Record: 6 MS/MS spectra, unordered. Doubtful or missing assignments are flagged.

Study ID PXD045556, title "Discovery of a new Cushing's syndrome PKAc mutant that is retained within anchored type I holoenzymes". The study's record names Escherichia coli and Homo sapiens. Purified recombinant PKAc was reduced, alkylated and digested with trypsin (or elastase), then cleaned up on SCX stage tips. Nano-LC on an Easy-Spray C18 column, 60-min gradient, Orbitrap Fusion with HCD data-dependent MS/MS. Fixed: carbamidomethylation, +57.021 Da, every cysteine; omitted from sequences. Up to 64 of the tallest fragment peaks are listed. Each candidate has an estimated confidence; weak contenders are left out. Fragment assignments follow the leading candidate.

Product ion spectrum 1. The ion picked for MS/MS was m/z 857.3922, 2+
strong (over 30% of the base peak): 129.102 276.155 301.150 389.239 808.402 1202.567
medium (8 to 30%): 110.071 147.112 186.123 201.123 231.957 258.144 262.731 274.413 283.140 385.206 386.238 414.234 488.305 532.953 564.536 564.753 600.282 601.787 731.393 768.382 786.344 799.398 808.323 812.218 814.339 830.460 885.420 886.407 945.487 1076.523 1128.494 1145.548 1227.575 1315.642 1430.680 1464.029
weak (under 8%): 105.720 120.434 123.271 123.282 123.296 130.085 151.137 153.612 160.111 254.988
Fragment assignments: 147.112: y1 +K, 276.155: y2 +E, 389.239: y3 +I, 488.305: y4 +V, 731.393: y6 +NE, 830.460: y7 +V, 945.487: y8 +D, 1076.523: y9 +M, 186.123: b2 +GK, 301.150: b3 +D, 414.234: b4 +L, 129.102: y1-H2O, 130.085: y1-NH3, 258.144: y2-H2O, 1145.548: y10-H3PO4, 1202.567: y11-H3PO4, 601.787: y11-H3PO4²⁺, 1315.642: y12-H3PO4, 1430.680: y13-H3PO4, 283.140: b3-H2O, 786.344: b8-H3PO4, 1128.494: b11-H3PO4, 564.753: b11-H3PO4²⁺, 1227.575: b12-H3PO4, 386.238: a4, 808.402: prec-H3PO4²⁺
Best match: GKDLGS[Phospho]MDVNEVIEK
Confidence in the match: 99%
PTMs: phosphorylation on S6
Mass error: +0.4 ppm

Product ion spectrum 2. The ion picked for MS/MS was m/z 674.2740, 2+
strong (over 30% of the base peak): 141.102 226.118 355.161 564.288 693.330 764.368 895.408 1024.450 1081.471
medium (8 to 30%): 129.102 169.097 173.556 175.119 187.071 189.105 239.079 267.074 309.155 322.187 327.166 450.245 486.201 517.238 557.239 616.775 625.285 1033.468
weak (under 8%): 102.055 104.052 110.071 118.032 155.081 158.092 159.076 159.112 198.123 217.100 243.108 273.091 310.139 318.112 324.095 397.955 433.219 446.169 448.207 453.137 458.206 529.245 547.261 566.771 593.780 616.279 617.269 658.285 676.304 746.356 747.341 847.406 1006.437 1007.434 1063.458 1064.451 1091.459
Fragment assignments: 175.119: y1 +R, 322.187: y2 +F, 450.245: y3 +Q, 564.288: y4 +N, 693.330: y5 +E, 764.368: y6 +A, 895.408: y7 +M, 448.207: y7²⁺, 1024.450: y8 +E, 1081.471: y9 +G, 267.074: b2 +S[Phospho]V, 324.095: b3 +G, 453.137: b4 +E, 158.092: y1-NH3, 433.219: y3-NH3, 547.261: y4-NH3, 676.304: y5-NH3, 746.356: y6-H2O, 747.341: y6-NH3, 1006.437: y8-H2O, 1063.458: y9-H2O, 1064.451: y9-NH3, 169.097: b2-H3PO4, 226.118: b3-H3PO4, 355.161: b4-H3PO4, 486.201: b5-H3PO4, 557.239: b6-H3PO4, 239.079: a2, 625.285: prec-H3PO4²⁺, 159.076: int GE-CO, 187.071: int GE, 243.108: int NQ, 318.112: int GEM, 446.169: int MAEN, 102.055: immonium E, 104.052: immonium M, 1007.434: y8-H2O+i
Best match: S[Phospho]VGEMAENQFR
Confidence in the match: 99%
PTMs: phosphorylation on S1
Mass error: +0.6 ppm

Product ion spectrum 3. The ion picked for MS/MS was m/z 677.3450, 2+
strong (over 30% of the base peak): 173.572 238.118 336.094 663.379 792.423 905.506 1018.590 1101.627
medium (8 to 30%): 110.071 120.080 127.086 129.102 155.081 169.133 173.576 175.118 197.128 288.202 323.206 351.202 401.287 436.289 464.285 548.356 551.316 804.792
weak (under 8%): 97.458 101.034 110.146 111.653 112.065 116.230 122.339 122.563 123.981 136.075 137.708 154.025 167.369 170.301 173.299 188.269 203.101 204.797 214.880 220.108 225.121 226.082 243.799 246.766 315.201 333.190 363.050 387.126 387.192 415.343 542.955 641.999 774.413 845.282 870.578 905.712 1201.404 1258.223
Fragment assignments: 175.118: y1 +R, 288.202: y2 +L, 401.287: y3 +I, 548.356: y4 +F, 663.379: y5 +D, 792.423: y6 +E, 905.506: y7 +L, 1018.590: y8 +L, 155.081: b2 +GP, 336.094: b3 +T[Phospho], 774.413: y6-H2O, 1101.627: y9-H3PO4, 551.316: y9-H3PO4²⁺, 238.118: b3-H3PO4, 351.202: b4-H3PO4, 464.285: b5-H3PO4, 127.086: a2, 120.080: immonium F
Best match: GPT[Phospho]LLEDFILR
Confidence in the match: 99%
PTMs: phosphorylation on T3
Mass error: +1.0 ppm

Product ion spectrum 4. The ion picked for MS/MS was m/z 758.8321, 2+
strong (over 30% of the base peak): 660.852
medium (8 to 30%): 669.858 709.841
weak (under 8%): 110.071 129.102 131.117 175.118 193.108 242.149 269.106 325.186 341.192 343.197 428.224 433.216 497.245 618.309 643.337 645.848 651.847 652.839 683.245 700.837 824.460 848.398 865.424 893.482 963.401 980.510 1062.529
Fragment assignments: 175.118: y1 +R, 242.149: b2 +LQ, 343.197: b3 +T, 824.460: b7, 341.192: y3-H3PO4, 428.224: y4-H3PO4, 963.401: y8-H3PO4, 325.186: b3-H2O, 893.482: b8-H3PO4, 980.510: b9-H3PO4, 709.841: prec-H3PO4²⁺
Best match: LQTLPRDS[Phospho]SPS[Phospho]R
Confidence in the match: 60%
Also possible: LQTLPRDS[Phospho]S[Phospho]PSR (confidence 20%); LQTLPRDSS[Phospho]PS[Phospho]R (confidence 15%)
Positional isomers that this scan does not fully resolve.

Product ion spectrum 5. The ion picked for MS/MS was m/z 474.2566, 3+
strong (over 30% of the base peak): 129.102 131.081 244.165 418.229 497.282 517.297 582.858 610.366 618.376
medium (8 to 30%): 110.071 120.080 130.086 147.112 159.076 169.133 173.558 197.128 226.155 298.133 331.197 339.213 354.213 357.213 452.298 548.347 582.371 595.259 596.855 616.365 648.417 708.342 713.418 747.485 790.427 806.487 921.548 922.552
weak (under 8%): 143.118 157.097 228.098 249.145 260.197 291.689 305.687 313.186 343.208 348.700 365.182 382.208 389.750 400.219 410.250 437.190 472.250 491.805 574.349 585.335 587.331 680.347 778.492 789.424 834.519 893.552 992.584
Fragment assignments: 147.112: y1 +K, 244.165: y2 +P, 331.197: y3 +S, 418.229: y4 +S, 517.297: y5 +V, 616.365: y6 +V, 713.418: y7 +P, 357.213: y7²⁺, 491.805: y9²⁺ +RI, 548.347: y10²⁺ +I, 159.076: b2 +SA, 595.259: b5 +S[Phospho]IR, 298.133: b5²⁺, 708.342: b6 +I, 129.102: y1-H2O, 130.086: y1-NH3, 226.155: y2-H2O, 313.186: y3-H2O, 157.097: y3-H2O²⁺, 400.219: y4-H2O, 348.700: y7-NH3²⁺, 582.858: y11-H3PO4²⁺, 618.376: y12-H3PO4²⁺, 228.098: b3-H3PO4, 497.282: b5-H3PO4, 249.145: b5-H3PO4²⁺, 610.366: b6-H3PO4, 305.687: b6-H3PO4²⁺, 354.213: b7-H3PO4²⁺, 806.487: b8-H3PO4, 992.584: b10-H3PO4, 131.081: a2, 680.347: a6, 169.133: int PV-CO, 197.128: int PV, 437.190: int S[Phospho]IR
Best match: SAS[Phospho]IRIPVVSSPK
Confidence in the match: 98%
PTMs: phosphorylation on S3
Mass error: -0.5 ppm

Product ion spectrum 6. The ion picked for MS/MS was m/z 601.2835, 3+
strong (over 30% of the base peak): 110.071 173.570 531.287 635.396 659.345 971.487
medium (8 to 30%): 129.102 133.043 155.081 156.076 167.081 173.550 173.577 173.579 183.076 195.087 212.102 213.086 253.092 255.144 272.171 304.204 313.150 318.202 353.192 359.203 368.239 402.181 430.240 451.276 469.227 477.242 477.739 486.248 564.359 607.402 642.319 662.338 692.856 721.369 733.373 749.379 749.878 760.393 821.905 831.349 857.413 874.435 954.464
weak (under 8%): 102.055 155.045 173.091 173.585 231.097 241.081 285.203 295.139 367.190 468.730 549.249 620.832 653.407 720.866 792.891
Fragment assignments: 272.171: y2 +PR, 359.203: y3 +S, 430.240: y4 +A, 531.287: y5 +T, 659.345: y6 +Q, 760.393: y7 +T, 874.435: y8 +N, 971.487: y9 +P, 486.248: y9²⁺, 285.203: b2 +RK, 831.349: b6, 255.144: y2-NH3, 642.319: y6-NH3, 857.413: y8-NH3, 954.464: y9-NH3, 477.242: y9-H2O²⁺, 477.739: y9-NH3²⁺, 368.239: b3-H3PO4, 549.249: b4-H3PO4, 662.338: b5-H3PO4, 733.373: b6-H3PO4, 367.190: b6-H3PO4²⁺, 155.081: int TA-H2O, 173.091: int TA, 212.102: int PN, 295.139: int PNT-H2O, 313.150: int PNT
Best match: RKT[Phospho]T[Phospho]LAPNTQTASPR
Confidence in the match: 99%
PTMs: phosphorylation on T3 and phosphorylation on T4
Mass error: +0.1 ppm